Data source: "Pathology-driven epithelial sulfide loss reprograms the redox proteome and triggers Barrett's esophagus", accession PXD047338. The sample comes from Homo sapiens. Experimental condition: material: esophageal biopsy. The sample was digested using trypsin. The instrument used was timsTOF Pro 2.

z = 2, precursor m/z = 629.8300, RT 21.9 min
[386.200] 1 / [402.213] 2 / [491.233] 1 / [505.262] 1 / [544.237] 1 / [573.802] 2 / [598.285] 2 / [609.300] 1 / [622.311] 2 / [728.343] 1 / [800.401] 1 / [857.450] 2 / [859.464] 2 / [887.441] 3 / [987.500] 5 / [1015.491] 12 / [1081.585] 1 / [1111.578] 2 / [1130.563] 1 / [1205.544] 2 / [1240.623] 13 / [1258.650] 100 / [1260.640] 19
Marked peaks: y(8) = 857.450 | b(4) = 402.213 | b(8) = 800.401 | b(9) +S = 887.441 | b(10) +Q = 1015.491 | a(10) = 987.500 | p = 1258.650
Shortlist:
#1 SGTRPGPFSQPK, 0.90
Calculated monoisotopic mass: 1257.6466 Da
Precursor error: -0.9 ppm
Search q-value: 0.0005
Source protein: MICAL-like protein 1 (MICALL1, Q8N3F8)
Location: 227-238
Observed mass: 1257.645 Da
Order not shown by the fragments: S1-R4, P5-F8, P11-K12